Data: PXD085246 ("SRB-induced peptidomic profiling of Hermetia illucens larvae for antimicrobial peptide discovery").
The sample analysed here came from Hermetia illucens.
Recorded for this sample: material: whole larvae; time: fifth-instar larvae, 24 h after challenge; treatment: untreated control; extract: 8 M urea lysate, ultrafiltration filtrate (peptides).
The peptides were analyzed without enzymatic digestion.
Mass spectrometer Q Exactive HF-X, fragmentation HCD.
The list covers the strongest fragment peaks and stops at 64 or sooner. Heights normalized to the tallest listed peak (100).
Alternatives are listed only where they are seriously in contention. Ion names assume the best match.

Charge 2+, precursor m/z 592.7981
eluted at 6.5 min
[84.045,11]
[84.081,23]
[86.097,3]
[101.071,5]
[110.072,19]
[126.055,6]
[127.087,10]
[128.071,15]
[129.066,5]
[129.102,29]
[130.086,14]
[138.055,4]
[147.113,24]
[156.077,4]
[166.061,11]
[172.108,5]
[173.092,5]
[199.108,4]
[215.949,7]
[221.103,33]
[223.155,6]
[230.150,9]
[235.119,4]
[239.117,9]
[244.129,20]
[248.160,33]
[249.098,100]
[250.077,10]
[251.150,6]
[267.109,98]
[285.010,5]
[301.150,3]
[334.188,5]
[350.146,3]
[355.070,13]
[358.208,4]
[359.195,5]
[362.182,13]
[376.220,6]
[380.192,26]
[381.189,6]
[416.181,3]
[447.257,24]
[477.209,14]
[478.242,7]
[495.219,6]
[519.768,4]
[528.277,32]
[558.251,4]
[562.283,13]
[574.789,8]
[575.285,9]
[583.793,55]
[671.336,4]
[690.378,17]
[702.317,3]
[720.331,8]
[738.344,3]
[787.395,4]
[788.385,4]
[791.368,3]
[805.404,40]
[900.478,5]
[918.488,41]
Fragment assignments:
mz,ion
84.045,imm E-H2O
84.081,imm K-NH3
86.097,imm L/I
101.071,imm Q
110.072,imm H
129.102,y1-H2O
130.086,y1-NH3
147.113,y1
223.155,internal HI-CO
230.150,y2-H2O
239.117,a2
244.129,internal DK
248.160,y2
249.098,b2-H2O
251.150,internal HI
267.109,b2
301.150,internal AQT
358.208,y3-H2O
359.195,y3-NH3
362.182,b3-H2O
376.220,y3
380.192,b3
416.181,internal DAQT
447.257,y4
477.209,b4-H2O
495.219,b4
519.768,y9-NH3(2+)
528.277,y9(2+)
562.283,y5
583.793,p-H2O(2+)
690.378,y6
720.331,b6-H2O
738.344,b6
787.395,y7-H2O
788.385,y7-NH3
791.368,b7-H2O
805.404,y7
900.478,y8-H2O
918.488,y8
Matches:
1. EHIDKDAQTK (confidence 99%)
PTMs: none; Elemental formula: C49H81N15O19; Theoretical neutral mass: 1183.5833 Da; Error: -1.4 ppm; Share of listed intensity explained: 80%; Backbone bonds with an ion: 9 of 9; From protein: Uncharacterized protein (HERILL_LOCUS5469, A0A7R8UL02); Species: Hermetia illucens; Neutral mass: 1183.582 Da; Stretches of unproven order: none